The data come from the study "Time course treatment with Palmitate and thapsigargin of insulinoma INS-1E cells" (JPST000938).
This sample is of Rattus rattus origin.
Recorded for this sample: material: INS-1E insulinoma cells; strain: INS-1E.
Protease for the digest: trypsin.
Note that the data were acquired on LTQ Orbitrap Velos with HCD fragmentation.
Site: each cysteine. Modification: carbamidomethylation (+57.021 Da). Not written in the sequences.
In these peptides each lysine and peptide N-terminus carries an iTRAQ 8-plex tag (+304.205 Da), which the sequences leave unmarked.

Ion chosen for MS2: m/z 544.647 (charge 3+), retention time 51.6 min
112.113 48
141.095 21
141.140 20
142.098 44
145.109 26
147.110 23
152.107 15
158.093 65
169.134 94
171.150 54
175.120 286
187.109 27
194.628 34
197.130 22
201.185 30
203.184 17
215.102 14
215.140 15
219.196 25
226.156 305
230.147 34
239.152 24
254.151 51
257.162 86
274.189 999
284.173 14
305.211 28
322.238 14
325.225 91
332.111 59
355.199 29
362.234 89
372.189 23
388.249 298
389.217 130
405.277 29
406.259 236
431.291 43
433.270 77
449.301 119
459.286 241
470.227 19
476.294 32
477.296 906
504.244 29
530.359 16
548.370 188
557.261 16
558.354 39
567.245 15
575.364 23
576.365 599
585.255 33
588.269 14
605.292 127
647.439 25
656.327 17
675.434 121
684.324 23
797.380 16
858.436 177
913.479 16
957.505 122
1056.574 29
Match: TAVVVGT[Dehydrated]ITDDVR
Conf.: very likely, 85%
Elemental formula: C64[13C]7H122N19[15N]O23
Share of listed intensity explained: 75%
Backbone bonds with an ion: 10 of 12
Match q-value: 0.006
Precursor neutral mass: 1630.919 Da
Order taken from the database: G6-I8
Peak identities:
112.113 48 none
141.095 21 none
141.140 20 none
142.098 44 none
145.109 26 none
147.110 23 none
152.107 15 none
158.093 65 y1-17
169.134 94 int. T[Dehydrated]I-28
171.150 54 none
175.120 286 y1
187.109 27 int. DV-28
194.628 34 none
197.130 22 int. T[Dehydrated]I
201.185 30 none
203.184 17 none
215.102 14 int. DV
215.140 15 int. IT
219.196 25 none
226.156 305 none
230.147 34 none
239.152 24 none
254.151 51 int. GT[Dehydrated]I
257.162 86 y2-17
274.189 999 y2
284.173 14 none
305.211 28 intact tag
322.238 14 none
325.225 91 none
332.111 59 int. TDD
355.199 29 int. GT[Dehydrated]IT
362.234 89 none
372.189 23 y3-17
388.249 298 none
389.217 130 y3
405.277 29 none
406.259 236 b1
431.291 43 none
433.270 77 none
449.301 119 a2
459.286 241 b2-18
470.227 19 none
476.294 32 none
477.296 906 b2
504.244 29 y4
530.359 16 none
548.370 188 a3
557.261 16 none
558.354 39 b3-18
567.245 15 none
575.364 23 none
576.365 599 b3
585.255 33 none
588.269 14 y5-17
605.292 127 y5
647.439 25 a4
656.327 17 none
675.434 121 b4
684.324 23 none
797.380 16 none
858.436 177 y8
913.479 16 none
957.505 122 y9
1056.574 29 y10